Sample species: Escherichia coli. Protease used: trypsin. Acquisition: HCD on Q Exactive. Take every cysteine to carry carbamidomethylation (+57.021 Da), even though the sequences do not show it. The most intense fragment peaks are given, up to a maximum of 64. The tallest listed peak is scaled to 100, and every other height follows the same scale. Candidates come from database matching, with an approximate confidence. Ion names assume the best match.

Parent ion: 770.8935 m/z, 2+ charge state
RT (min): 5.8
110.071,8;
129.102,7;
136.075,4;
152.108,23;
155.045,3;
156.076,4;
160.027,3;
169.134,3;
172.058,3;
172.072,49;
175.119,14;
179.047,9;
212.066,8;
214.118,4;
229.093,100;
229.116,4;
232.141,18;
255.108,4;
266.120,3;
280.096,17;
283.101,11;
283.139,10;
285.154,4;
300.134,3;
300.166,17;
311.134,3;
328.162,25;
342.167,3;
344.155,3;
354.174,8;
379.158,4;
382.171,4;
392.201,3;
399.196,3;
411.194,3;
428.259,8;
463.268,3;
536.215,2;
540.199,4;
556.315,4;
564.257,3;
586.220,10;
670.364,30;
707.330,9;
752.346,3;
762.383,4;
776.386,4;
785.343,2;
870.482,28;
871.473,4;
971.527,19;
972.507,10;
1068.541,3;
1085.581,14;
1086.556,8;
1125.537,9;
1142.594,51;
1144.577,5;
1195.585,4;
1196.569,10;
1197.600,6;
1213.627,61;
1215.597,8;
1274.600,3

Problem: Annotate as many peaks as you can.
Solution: b2-NH3 155.045 | b2 172.072 | y1 175.119 | b3-NH3 212.066 | internal-VN 214.118 | b3 229.093 | y2 232.141 | internal-GGVA 285.154 | a4 300.166 | b4-NH3 311.134 | b4 328.162 | internal-AGNT 344.155 | b5-NH3 382.171 | b5 399.196 | y3 428.259 | y4 556.315 | y5 670.364 | p-NH3++ 762.383 | y7 870.482 | y8 971.527 | y9-NH3 1068.541 | y9 1085.581 | y10 1142.594 | y11 1213.627

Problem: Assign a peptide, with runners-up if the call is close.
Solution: NGGVAGNTTVNQK[+68.0262]GR
Confidence in the match: 99%
Runners-up: none found